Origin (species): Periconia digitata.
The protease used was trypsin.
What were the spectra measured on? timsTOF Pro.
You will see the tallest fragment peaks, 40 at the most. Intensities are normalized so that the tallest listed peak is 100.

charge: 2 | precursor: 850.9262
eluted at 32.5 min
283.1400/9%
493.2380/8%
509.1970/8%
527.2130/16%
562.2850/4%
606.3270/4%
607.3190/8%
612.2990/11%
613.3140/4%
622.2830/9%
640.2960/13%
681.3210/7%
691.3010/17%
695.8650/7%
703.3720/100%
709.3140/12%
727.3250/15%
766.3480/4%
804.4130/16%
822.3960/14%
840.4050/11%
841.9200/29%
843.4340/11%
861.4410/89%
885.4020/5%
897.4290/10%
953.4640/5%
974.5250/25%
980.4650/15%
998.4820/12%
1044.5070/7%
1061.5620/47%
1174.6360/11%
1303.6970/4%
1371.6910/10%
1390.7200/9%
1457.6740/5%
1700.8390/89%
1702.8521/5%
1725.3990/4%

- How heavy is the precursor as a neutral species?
  1699.838 Da, where the mass equals 2 times (m/z − 1.00728).

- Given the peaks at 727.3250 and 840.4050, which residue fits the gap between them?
  Between the peaks lies a gap of 113.0800, matching leucine or isoleucine (L/I), for which the residue mass is 113.0841.

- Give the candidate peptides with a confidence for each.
  YFSEISLGTPPQSFK
Certainty: 0.99

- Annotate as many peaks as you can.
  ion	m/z
y5	606.3270
y6	703.3720
y7	804.4130
y8	861.4410
y9	974.5250
y10	1061.5620
y11	1174.6360
y12	1303.6970
y13	1390.7200
y13++	695.8650
b4	527.2130
b5	640.2960
b6	727.3250
b7	840.4050
b8	897.4290
b9	998.4820
y8-H2O	843.4340
b4-H2O	509.1970
b5-H2O	622.2830
b6-H2O	709.3140
b7-H2O	822.3960
b9-H2O	980.4650
a2	283.1400
a5	612.2990
parent-H2O++	841.9200
parent	1700.8390

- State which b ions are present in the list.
  b4, b5, b6, b7, b8 and b9.

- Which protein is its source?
  Peptidase A1 domain-containing protein (PDIGIT_LOCUS8039, A0A9W4UGL7), residues 35 to 49.

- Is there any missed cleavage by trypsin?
  Count: 0.

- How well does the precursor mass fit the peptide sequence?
  Computed m/z 850.9301, giving -4.6 ppm error.